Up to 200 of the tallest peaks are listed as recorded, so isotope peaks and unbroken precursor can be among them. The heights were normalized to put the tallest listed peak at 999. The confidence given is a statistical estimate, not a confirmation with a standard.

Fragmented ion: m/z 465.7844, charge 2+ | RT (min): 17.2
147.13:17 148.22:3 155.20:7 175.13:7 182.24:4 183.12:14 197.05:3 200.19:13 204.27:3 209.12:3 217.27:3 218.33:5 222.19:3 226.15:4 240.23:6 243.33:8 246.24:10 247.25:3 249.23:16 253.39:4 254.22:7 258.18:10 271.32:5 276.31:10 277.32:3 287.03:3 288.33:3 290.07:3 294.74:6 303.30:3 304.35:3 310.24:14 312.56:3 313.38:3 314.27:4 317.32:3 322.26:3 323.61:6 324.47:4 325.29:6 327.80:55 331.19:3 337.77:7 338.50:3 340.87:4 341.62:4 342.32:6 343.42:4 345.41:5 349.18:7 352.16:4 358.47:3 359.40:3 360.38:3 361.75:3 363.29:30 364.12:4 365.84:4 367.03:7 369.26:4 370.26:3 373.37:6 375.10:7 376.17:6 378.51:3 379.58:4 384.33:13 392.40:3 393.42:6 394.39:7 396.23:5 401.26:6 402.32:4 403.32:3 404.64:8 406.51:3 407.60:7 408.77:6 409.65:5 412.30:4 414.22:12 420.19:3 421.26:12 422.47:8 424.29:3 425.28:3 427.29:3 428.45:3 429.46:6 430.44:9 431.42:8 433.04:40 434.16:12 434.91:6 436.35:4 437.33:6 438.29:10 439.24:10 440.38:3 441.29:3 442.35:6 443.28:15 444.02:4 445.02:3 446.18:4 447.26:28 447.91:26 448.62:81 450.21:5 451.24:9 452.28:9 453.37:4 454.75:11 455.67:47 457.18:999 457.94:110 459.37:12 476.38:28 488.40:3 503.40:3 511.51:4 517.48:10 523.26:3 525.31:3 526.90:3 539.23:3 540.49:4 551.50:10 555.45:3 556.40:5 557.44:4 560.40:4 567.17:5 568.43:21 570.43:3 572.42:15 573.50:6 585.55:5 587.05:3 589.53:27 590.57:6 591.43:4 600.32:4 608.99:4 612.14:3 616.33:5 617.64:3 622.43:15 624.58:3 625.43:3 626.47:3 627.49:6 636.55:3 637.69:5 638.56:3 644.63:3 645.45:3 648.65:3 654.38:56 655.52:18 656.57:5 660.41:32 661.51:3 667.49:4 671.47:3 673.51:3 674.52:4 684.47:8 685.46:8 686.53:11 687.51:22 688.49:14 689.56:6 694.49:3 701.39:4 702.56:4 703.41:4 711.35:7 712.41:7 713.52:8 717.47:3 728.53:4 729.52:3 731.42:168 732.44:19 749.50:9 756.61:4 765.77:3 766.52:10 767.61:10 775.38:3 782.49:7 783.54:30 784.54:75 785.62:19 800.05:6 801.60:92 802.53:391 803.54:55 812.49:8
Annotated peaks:
mz,ion
363.29,y(3) +SEK
476.38,y(4) +L
589.53,y(5) +I
660.41,y(6) +A
731.42,y(7) +A
802.53,y(8) +A
568.43,b(6)
457.18,parent-H2O++
364.12,y(3) iso1
590.57,y(5) iso1
661.51,y(6) iso1
732.44,y(7) iso1
803.54,y(8) iso1
Likeliest peptide: KAAAILSEK
Posterior probability: 99%
Calculated monoisotopic mass: 929.5546 Da | Residues the ladder does not order: S7-K9

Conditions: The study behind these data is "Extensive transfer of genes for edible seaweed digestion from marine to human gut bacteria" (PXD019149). This sample is of Bacteroides thetaiotaomicron origin. Bacteroides thetaiotaomicron strain 3731 was grown on seaweed-derived carrageenan or galactose as the sole carbon source, in triplicate. Soluble, secreted and membrane proteomes were enriched and analysed by LC-MS/MS to find proteins used in seaweed polysaccharide degradation. The sample: strain: 3731. Proteolysis was carried out with trypsin. The mass spectrometer used was LTQ Orbitrap Classic, with CID as the fragmentation method. Fragments were measured at unit resolution, so match them within 0.5 m/z.